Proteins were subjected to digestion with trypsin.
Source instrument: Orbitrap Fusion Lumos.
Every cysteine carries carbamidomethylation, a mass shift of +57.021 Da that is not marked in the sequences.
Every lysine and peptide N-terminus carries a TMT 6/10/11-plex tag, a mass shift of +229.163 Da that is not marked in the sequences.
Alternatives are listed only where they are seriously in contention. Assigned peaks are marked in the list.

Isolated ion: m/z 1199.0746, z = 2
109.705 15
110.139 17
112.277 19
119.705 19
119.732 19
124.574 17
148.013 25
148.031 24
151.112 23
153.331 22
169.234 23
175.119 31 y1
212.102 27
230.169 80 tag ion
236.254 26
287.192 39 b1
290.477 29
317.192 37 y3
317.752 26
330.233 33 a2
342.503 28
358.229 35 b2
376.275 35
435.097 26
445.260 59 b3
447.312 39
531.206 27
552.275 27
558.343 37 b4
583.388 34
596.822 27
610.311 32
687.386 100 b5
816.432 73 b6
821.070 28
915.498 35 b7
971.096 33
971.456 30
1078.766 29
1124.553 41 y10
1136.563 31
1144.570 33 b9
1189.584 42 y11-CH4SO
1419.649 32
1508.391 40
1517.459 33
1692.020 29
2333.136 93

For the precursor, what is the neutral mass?
2396.135 Da, the result of (m/z minus 1.00728) times 2.

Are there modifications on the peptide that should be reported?
Yes, namely oxidation on M16.

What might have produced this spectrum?
GASLEEVNDEGYTPLM(ox)EAAR
ID confidence: 0.99

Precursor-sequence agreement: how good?
Error -0.9 ppm vs. calculated m/z 1199.0757.

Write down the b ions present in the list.
b1, b2, b3, b4, b5, b6, b7 and b9.